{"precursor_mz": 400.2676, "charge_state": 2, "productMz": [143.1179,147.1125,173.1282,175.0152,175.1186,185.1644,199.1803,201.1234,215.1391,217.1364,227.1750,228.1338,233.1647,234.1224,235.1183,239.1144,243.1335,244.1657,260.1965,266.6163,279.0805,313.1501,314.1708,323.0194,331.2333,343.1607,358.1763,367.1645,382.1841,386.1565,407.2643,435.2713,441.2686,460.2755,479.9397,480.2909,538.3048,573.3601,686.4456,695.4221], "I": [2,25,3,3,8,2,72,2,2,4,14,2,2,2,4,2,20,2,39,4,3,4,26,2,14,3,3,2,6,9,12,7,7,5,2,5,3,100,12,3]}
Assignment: LILEALK, probability 0.75; else LLLEALK, probability 0.05; else LLIEALK, probability 0.05; else LLIEAIK, probability 0.05
Neutral mass: 798.521 Da
Peak identities, taking the likeliest candidate: y1 = 147.1125 | a2 = 199.1803 | LE-CO internal = 215.1391 | b2 = 227.1750 | LE internal = 243.1335 | y2 = 260.1965 | LEA internal = 314.1708 | y3 = 331.2333 | y4 = 460.2755 | y5 = 573.3601 | y6 = 686.4456

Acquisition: Species of origin: Mus musculus. Desthiobiotinylated in vitro transcribed RNA probes on streptavidin beads incubated with differentiated CAD or N2a cell lysate; eluates TCA-precipitated, microwave-assisted trypsin digestion; nanoAcquity UPLC with Q Exactive, HCD; MaxQuant label-free. The sample: material: RNA pull-down eluate from differentiated neuronal cell lysate; extract: desthiobiotinylated RNA affinity purification. The digestion used trypsin. Acquired on Q Exactive HF. Multiply charged fragments may be listed at their singly charged m/z, since the data were charge-deconvoluted.